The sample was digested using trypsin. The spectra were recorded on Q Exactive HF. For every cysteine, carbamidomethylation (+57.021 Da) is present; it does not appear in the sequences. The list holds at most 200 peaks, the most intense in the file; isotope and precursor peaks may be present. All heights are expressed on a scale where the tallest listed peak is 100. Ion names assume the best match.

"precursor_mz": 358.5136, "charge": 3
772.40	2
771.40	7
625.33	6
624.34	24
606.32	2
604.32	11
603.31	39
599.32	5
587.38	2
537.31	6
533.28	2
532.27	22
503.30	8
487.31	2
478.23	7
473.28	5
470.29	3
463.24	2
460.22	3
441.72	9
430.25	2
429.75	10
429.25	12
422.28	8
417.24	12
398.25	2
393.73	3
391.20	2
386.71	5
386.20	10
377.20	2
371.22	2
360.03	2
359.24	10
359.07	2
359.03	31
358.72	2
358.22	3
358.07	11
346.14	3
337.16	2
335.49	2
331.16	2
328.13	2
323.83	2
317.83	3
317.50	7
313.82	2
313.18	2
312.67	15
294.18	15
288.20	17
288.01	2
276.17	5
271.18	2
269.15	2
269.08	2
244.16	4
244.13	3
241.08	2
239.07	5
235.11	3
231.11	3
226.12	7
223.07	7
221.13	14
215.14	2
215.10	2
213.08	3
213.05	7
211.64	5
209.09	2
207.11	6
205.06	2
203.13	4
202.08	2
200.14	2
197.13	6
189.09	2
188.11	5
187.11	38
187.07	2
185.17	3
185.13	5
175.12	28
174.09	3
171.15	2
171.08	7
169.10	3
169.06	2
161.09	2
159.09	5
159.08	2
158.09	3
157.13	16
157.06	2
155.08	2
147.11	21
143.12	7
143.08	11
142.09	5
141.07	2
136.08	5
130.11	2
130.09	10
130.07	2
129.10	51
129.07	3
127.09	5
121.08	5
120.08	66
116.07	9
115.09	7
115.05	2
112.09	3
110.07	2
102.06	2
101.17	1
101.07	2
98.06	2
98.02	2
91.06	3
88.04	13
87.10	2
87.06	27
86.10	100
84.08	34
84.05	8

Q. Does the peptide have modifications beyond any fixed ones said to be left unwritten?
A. No modification to report.

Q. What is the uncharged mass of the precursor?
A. A neutral mass of 1072.519 Da follows from (m/z − 1.00728) × 3.

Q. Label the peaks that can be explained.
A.
y1 +K 147.11
y2 +F 294.18
y3 +K 422.28
y3(2+) 211.64
y4 +D 537.31
y4(2+) 269.15
y5 +S 624.34
y5(2+) 312.67
y6 +F 771.40
y6(2+) 386.20
b2 +NS 202.08
y1-18 129.10
y1-17 130.09
y2-18 276.17
y3-17(2+) 203.13
y5-18 606.32
y6-18(2+) 377.20
a1 87.06
a2 174.09
int(SDK) 331.16
int(DKF) 391.20
int(FSDK) 478.23
K-17 immonium 84.08
D immonium 88.04
F immonium 120.08
F immonium+i 121.08
y1-18+i 130.11
y6(2+)+i 386.71
y6+i 772.40

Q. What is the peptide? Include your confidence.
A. NSTFSDKFK 0.99